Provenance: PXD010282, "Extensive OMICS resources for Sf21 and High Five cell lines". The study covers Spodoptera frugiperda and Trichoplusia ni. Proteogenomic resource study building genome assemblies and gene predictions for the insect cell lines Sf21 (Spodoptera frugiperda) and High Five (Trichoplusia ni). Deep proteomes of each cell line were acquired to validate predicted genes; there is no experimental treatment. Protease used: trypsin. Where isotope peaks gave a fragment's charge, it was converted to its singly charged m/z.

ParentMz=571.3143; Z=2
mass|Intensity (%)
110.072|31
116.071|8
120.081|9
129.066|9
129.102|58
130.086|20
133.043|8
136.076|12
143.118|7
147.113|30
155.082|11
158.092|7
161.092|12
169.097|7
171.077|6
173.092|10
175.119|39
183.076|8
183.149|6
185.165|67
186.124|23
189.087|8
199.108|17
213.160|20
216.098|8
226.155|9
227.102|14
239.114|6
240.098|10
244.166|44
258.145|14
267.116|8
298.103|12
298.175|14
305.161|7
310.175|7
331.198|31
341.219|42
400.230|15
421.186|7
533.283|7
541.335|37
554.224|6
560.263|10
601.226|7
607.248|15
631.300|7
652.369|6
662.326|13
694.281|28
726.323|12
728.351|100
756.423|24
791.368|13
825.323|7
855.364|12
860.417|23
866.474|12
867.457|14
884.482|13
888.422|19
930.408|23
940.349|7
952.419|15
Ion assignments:
147.113: y1 +K
244.166: y2 +P
331.198: y3 +S
541.335: y5 +PI
756.423: y7 +SQ
884.482: y8 +Q
258.145: b3 +SGI
129.102: y1-H2O
130.086: y1-NH3
226.155: y2-H2O
652.369: y6-NH3
866.474: y8-H2O
867.457: y8-NH3
298.175: int(PIS)
Call: SGIQSQPISPK (99%)
Mods: none | Formula: C49H84N14O17 | Calculated monoisotopic mass: 1140.6139 Da | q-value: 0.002